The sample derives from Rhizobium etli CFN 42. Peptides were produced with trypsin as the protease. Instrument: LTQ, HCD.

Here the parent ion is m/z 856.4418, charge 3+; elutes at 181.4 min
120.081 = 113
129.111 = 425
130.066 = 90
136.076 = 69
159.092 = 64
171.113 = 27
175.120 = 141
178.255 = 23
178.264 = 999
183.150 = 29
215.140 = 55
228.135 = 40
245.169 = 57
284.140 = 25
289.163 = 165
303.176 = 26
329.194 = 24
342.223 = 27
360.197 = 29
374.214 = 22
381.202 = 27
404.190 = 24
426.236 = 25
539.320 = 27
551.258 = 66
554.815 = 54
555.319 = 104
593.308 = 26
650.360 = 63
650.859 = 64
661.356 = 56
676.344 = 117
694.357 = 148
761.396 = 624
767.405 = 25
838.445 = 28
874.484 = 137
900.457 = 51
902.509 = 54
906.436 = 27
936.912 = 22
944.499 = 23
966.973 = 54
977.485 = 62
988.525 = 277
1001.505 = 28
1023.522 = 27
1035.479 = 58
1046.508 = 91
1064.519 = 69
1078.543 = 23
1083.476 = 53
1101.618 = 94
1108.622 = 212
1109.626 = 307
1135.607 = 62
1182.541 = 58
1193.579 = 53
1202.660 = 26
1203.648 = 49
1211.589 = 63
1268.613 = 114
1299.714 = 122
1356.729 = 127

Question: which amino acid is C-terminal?
Arginine (R).

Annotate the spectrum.
- y7+, 761.396
- y9+, 988.525
- y3+, 289.163
- b7+, 694.357
- y1+, 175.120
- y8+, 874.484
- y13+, 1356.729
- y12+, 1299.714
- b7-H2O+, 676.344
- b12+, 1268.613
- immonium F, 120.081
- y10+, 1101.618
- b10-H2O+, 1046.508
- b10+, 1064.519
- y5+, 551.258
- immonium W, 159.092
- y12++ M+1, 650.859
- b11+, 1211.589
- y12++, 650.360
- b9+, 977.485
- int LT, 215.140
- b11-H2O+, 1193.579
- int LN, 228.135
- b2+, 171.113
- y7++, 381.202
- int PTLNL, 539.320
- y11+, 1202.660
- b6+, 593.308
- int PW, 284.140
- int PTLN, 426.236
- y4+, 404.190

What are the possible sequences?
GIHGDLTPWSFGPTLNLPIFDGGR
ID confidence: 99%